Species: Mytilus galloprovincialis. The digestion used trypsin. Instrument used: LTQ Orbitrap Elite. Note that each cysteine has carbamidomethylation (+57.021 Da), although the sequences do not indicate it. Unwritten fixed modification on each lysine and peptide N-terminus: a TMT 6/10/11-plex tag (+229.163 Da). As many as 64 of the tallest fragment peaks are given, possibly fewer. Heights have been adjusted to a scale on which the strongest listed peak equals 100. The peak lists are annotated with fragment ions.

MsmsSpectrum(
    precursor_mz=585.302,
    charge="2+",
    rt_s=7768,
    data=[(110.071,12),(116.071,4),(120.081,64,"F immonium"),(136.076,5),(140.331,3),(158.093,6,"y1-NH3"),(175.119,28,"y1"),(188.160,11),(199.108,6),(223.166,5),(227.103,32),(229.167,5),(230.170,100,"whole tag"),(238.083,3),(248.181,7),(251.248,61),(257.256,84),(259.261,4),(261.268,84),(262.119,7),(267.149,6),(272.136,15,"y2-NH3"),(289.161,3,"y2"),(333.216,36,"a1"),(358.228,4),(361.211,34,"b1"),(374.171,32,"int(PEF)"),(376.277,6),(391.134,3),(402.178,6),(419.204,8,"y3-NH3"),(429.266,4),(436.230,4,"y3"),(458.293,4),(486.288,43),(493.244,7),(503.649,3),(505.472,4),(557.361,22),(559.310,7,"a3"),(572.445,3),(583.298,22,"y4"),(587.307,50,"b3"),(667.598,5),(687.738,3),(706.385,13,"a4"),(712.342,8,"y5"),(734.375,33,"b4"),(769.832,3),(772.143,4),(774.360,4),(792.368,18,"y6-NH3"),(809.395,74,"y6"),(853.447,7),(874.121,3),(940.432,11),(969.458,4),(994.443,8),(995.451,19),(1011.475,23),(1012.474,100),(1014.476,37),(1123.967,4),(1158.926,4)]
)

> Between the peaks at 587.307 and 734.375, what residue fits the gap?
Here the gap is 147.068, a match for phenylalanine (F) with its residue mass of 147.068.

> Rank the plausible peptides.
MPEFFNR
Reliability: confident